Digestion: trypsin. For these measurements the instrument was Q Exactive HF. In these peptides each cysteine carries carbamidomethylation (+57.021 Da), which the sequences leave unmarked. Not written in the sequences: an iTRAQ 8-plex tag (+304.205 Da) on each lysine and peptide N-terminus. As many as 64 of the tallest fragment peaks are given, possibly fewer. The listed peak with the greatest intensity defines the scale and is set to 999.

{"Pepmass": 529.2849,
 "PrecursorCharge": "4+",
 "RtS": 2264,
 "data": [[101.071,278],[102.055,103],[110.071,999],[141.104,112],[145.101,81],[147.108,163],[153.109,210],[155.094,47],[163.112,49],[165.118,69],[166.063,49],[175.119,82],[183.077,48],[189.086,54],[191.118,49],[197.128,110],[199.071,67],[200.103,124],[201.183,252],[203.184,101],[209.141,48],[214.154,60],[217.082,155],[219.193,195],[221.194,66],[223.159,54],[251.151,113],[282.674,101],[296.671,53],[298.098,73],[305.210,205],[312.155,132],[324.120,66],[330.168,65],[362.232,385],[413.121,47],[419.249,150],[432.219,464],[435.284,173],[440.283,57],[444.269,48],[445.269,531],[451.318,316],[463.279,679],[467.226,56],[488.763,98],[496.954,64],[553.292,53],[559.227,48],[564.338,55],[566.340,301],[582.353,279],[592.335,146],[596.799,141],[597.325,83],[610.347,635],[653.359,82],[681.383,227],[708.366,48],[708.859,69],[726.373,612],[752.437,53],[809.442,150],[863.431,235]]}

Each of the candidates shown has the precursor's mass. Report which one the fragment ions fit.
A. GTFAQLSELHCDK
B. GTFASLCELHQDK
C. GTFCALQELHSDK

Select A (GTFAQLSELHCDK).

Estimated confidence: firm
Identified fragments:
imm(Q) 101.071
imm(E) 102.055
imm(H) 110.071
internal-SE-CO 189.086
internal-SE-H2O 199.071
internal-AQ 200.103
internal-SE 217.082
internal-LH 251.151
internal-HC 298.098
tag ion 305.210
b1 362.232
internal-HCD 413.121
y4²⁺ 432.219
a2 435.284
b2-H2O 445.269
y1 451.318
b2 463.279
internal-SELH 467.226
y5²⁺ 488.763
y2 566.340
a3 582.353
b3-H2O 592.335
y7²⁺ 596.799
b3 610.347
b4 681.383
y3-H2O 708.366
y9-NH3²⁺ 708.859
y3 726.373
b5 809.442
y4 863.431